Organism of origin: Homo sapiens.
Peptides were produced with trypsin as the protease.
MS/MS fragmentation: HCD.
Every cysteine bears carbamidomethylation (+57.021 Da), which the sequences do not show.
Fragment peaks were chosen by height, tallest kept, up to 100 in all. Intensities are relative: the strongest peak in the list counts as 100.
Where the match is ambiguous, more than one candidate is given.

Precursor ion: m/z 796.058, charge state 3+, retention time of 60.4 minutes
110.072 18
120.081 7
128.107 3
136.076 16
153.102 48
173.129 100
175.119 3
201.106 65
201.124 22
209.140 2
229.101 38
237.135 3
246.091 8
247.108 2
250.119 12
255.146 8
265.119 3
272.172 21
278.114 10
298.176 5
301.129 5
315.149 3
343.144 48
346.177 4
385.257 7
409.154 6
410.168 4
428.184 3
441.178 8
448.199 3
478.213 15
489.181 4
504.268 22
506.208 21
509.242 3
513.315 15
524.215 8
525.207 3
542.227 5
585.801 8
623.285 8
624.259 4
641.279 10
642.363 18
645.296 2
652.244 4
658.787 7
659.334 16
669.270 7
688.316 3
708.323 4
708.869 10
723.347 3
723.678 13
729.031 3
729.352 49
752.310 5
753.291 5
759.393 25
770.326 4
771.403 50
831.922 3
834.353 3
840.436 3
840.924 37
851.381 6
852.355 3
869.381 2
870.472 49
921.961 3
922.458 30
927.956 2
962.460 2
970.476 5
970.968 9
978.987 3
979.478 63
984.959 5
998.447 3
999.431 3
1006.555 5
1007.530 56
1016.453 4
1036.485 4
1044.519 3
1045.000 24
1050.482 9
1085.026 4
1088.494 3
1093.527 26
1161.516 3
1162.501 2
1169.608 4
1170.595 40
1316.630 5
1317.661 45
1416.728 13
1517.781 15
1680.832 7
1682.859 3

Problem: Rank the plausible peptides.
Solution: SLPMNYYTVFYHVQ(+0.98)EQLPR
Estimated probability: 0.99

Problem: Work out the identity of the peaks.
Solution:
110.07 → immonium H
120.08 → immonium F
136.08 → immonium Y
173.13 → a2
175.12 → y1
201.11 → int. PM-28
201.12 → b2
209.14 → int. HV-28
229.10 → int. PM
237.14 → int. HV
246.09 → int. MN
247.11 → int. YT-18
250.12 → int. NY-28
255.15 → y2-17
265.12 → int. YT
272.17 → y2
278.11 → int. NY
298.18 → b3
301.13 → int. YH
343.14 → int. PMN
385.26 → y3
409.15 → int. MNY
428.18 → int. YYT
441.18 → int. NYY
448.20 → int. FYH
504.27 → y8^2
506.21 → int. PMNY
513.32 → y4
542.23 → int. NYYT
585.80 → y9^2
642.36 → y5
659.33 → y10^2
669.27 → int. PMNYY
688.32 → b6-18
708.87 → y11^2
729.35 → y17^3
759.39 → y12^2
771.40 → y6
831.92 → y13-18^2
840.92 → y13^2
851.38 → b7-18
852.36 → b7-17
869.38 → b7
870.47 → y7
922.46 → y14^2
970.48 → y15-18^2
970.97 → y15-17^2
979.48 → y15^2
1007.53 → y8
1036.49 → y16-17^2
1045.00 → y16^2
1093.53 → y17^2
1170.60 → y9
1317.66 → y10
1416.73 → y11
1517.78 → y12
1680.83 → y13